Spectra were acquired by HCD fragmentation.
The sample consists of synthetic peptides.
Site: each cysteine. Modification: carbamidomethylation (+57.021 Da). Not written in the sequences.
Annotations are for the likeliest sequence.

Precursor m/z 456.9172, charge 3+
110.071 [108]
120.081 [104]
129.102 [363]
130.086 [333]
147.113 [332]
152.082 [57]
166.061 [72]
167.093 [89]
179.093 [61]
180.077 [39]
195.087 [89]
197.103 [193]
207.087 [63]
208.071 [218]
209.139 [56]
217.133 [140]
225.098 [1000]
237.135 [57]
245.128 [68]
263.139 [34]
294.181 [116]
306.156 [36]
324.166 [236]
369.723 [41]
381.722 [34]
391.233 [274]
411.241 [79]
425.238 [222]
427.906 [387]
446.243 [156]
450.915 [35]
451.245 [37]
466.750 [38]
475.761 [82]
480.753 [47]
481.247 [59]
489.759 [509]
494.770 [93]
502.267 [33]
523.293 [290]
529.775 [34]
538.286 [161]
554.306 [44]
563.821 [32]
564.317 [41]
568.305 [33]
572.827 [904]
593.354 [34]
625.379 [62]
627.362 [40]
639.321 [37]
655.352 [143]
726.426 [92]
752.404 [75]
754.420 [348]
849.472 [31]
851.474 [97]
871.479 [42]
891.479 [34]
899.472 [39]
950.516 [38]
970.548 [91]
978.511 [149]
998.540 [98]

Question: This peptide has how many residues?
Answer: The peptide is 11 residues long.

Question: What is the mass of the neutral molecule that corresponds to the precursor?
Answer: Neutral mass: 1367.730 Da; formula: (m/z − 1.00728) × 3.

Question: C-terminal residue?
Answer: Residue: lysine (K).

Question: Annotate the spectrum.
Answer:
  110.071 imm. H
  120.081 imm. F
  129.102 y1-H2O
  130.086 y1-NH3
  147.113 y1
  197.103 a2
  207.087 b2-H2O
  209.139 int. HV-CO
  217.133 int. PF-CO
  225.098 b2
  237.135 int. HV
  245.128 int. PF
  294.181 y2
  306.156 b3-H2O
  324.166 b3
  391.233 y3
  425.238 b7++
  427.906 y10+++
  450.915 precursor-H2O+++
  451.245 precursor-NH3+++
  466.750 y7++
  480.753 b8-H2O++
  481.247 b8-NH3++
  489.759 b8++
  502.267 y4-H2O
  523.293 y8++
  529.775 b9-NH3++
  538.286 b9++
  563.821 y9-H2O++
  564.317 y9-NH3++
  572.827 y9++
  593.354 b5
  849.472 b7
  950.516 a8
  978.511 b8

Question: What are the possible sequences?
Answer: {"SHVLRQQEPFK": "99%"}